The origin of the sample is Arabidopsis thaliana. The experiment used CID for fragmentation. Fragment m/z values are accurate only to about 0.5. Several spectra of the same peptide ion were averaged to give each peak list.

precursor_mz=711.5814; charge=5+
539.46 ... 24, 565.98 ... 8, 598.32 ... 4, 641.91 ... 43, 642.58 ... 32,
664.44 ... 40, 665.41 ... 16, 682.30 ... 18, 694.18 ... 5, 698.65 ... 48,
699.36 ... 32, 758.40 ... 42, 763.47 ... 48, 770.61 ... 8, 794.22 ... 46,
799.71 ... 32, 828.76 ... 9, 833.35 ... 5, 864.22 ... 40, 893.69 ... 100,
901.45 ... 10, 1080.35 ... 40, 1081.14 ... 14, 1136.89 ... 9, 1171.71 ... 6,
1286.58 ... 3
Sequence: [iTRAQ8plex]-AC[Carbamidomethyl]GAVIVNRPDELQESDIGTGAGLFEVK[iTRAQ8plex] 90%
Modified residues: an iTRAQ 8-plex tag on the N-terminus, carbamidomethylation on C2 and an iTRAQ 8-plex tag on K28
Molecular formula: C140[13C]14H253N41[15N]2O50S
Calculated monoisotopic mass: 3552.8708 Da
Share of listed intensity explained: 68%
Peak annotations:
641.91 → y10++
698.65 → y11++
799.71 → y13++
864.22 → y14++
893.69 → y22+++
664.44 → b4
763.47 → b5
794.22 → b12++
1080.35 → b17++
1136.89 → b18++
665.41 → b4 M+1